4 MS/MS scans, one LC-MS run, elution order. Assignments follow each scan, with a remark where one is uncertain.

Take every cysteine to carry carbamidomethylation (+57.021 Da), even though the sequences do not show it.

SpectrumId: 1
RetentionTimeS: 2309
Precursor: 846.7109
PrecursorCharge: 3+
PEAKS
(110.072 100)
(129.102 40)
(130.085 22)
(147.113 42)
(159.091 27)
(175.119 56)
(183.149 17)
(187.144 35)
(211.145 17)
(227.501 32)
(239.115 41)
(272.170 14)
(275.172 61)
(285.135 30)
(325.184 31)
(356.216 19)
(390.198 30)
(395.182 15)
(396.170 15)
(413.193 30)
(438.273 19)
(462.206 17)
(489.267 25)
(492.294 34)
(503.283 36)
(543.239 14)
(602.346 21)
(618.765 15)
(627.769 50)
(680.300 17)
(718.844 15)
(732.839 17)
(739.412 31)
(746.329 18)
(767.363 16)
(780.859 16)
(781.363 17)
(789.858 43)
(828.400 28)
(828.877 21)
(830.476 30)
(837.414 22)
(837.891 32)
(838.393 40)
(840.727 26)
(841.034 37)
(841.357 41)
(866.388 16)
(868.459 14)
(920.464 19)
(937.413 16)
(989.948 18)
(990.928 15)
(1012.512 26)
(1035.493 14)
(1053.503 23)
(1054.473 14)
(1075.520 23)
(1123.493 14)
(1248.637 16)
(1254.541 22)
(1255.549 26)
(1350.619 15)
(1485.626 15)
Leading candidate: QFHFHWGITD[Dehydrated]DCGSEHLVDGAK (30%); or QFHFHWGITDD[Dehydrated]CGSEHLVDGAK (30%); or QFHFHWGIT[Dehydrated]DDCGSEHLVDGAK (30%); or anything else (10%)
Too few site-determining ions to place the modification firmly.
Marked peaks, assuming the first: 110.072 (H immonium), 129.102 (y1-H2O+), 130.085 (y1-NH3+), 147.113 (y1+), 159.091 (W immonium), 275.172 (y3+), 390.198 (y4+), 395.182 (b3-H2O+), 396.170 (b3-NH3+), 413.193 (b3+), 462.206 (b7-NH3++), 489.267 (y5+), 543.239 (b4-NH3+), 602.346 (y6+), 680.300 (b5-NH3+), 739.412 (y7+), 841.034 (p-NH3+++), 866.388 (b6-NH3+), 868.459 (y8+), 989.948 (y18++), 1012.512 (y10+), 1035.493 (b8-H2O+), 1053.503 (b8+), 1054.473 (y19-H2O++), 1123.493 (b19-H2O++), 1485.626 (y14+)

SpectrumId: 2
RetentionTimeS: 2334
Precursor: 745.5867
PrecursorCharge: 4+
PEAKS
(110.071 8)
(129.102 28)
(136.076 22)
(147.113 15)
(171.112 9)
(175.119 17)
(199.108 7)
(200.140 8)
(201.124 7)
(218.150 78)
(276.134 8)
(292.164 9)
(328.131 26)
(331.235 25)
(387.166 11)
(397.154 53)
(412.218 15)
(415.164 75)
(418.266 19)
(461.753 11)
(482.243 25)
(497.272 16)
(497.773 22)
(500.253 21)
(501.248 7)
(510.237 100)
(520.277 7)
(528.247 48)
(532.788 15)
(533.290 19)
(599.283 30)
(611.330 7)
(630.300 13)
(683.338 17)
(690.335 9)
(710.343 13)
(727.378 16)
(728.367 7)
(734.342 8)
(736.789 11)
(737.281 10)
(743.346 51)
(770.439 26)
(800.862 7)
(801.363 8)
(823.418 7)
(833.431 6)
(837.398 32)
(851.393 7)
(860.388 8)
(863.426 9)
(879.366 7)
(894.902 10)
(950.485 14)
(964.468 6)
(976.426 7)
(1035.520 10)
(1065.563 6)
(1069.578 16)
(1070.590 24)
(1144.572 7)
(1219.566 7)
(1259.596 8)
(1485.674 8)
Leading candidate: YKVEYPTM[Oxidation]YSTDPEN[Deamidated]GHIFNCIQR (90%); or YKVEYP[Oxidation]TMYSTDPEN[Deamidated]GHIFNCIQR (5%)
Too few site-determining ions to place the modification firmly.
Modified residues: oxidation on M8 and deamidation on N15
Chemical formula: C131H191N33O43S2
Error: -1.3 ppm
Marked peaks, assuming the first: 110.071 (H immonium), 136.076 (Y immonium), 175.119 (y1+), 292.164 (b2+), 520.277 (b4+), 630.300 (y10++), 683.338 (b5+), 690.335 (y5+), 734.342 (y12-H2O++), 743.346 (y12++), 800.862 (y13++), 801.363 (y13++ iso1), 837.398 (y6+), 851.393 (y14++), 863.426 (b7-H2O+), 894.902 (y15++), 950.485 (y7+), 976.426 (y16++), 1144.572 (y9+), 1259.596 (y10+), 1485.674 (y12+)

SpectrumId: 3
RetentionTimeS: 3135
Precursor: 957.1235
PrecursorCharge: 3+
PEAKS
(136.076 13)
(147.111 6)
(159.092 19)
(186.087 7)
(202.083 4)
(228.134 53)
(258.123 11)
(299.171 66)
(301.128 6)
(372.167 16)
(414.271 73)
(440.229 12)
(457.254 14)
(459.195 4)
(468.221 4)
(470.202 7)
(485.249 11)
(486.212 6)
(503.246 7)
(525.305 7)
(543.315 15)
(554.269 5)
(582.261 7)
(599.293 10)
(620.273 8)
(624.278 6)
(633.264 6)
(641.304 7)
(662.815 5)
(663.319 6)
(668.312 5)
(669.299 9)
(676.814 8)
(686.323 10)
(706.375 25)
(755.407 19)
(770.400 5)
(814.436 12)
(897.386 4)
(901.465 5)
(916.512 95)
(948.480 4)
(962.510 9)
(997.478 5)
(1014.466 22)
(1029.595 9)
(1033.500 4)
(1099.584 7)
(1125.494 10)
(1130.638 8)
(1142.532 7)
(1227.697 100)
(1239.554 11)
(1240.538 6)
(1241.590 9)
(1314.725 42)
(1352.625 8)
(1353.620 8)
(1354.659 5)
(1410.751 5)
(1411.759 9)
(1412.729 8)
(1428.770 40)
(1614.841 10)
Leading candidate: SLGPHSCSAN[Deamidated]GLGLYLVQGPNLYCYK (85%); or anything else (15%)
Modified residues: deamidation on N10
Chemical formula: C127H193N33O39S2
Error: -3.1 ppm
Species: Bos taurus
Marked peaks: 136.076 (Y immonium), 147.111 (y1+), 470.202 (y3+), 620.273 (b13++), 633.264 (y4+), 668.312 (b14-NH3++), 676.814 (b14++), 897.386 (b9+), 1014.466 (y8+), 1125.494 (y9-NH3+), 1142.532 (y9+), 1239.554 (b13+), 1241.590 (y10+), 1352.625 (b14+), 1353.620 (b25-NH3++), 1354.659 (y11+)

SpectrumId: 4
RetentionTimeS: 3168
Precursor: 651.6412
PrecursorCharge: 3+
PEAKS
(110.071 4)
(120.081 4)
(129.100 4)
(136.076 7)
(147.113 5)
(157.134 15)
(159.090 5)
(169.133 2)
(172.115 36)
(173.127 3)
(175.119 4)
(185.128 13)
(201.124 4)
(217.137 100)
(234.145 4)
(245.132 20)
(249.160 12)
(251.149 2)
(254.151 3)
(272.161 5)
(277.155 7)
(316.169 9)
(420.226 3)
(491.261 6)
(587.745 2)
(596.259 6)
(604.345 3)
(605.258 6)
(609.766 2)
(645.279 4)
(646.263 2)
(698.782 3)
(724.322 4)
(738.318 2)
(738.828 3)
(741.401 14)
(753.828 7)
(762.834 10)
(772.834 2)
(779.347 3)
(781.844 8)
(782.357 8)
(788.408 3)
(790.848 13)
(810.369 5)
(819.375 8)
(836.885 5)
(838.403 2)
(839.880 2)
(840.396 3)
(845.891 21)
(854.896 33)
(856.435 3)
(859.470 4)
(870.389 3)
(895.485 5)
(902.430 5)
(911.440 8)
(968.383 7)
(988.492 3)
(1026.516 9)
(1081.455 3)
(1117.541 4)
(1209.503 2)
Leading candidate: MIALSIDSVEDHLAWSK and a calcium ion in place of two protons (+37.947 Da), position not fixed by the fragments (90%)
Marked peaks: 110.071 (H immonium), 129.100 (y1-H2O+), 147.113 (y1+), 157.134 (int. IA-CO), 159.090 (W immonium), 173.127 (int. LS-CO), 185.128 (int. IA), 201.124 (int. LS), 217.137 (a2+), 234.145 (y2+), 245.132 (b2+), 251.149 (int. HL), 254.151 (int. ALS-H2O), 272.161 (int. ALS), 316.169 (b3+), 420.226 (y3+), 491.261 (y4+), 596.259 (y10-H2O++), 604.345 (y5+), 605.258 (y10++), 741.401 (y6+), 753.828 (y13-H2O++), 762.834 (y13++), 810.369 (y14-H2O++), 819.375 (y14++), 845.891 (y15-H2O++), 854.896 (y15++), 856.435 (y7+), 902.430 (y16-H2O++), 911.440 (y16++)

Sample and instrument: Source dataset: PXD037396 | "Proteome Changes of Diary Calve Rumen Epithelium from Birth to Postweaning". Sample from Bos taurus. Rumen epithelium ground in liquid nitrogen, lysed in urea buffer, reduced, alkylated, acetone precipitated, trypsin digested and C18 desalted. Label-free nanoLC-MS/MS on a C18 column with a Q Exactive HF, data-dependent top-40 HCD. Conditions of this sample: strain: Holstein; material: rumen epithelium. Proteins were cut into peptides with trypsin. The fragmentation method was HCD, and the measurements were made on Q Exactive HF.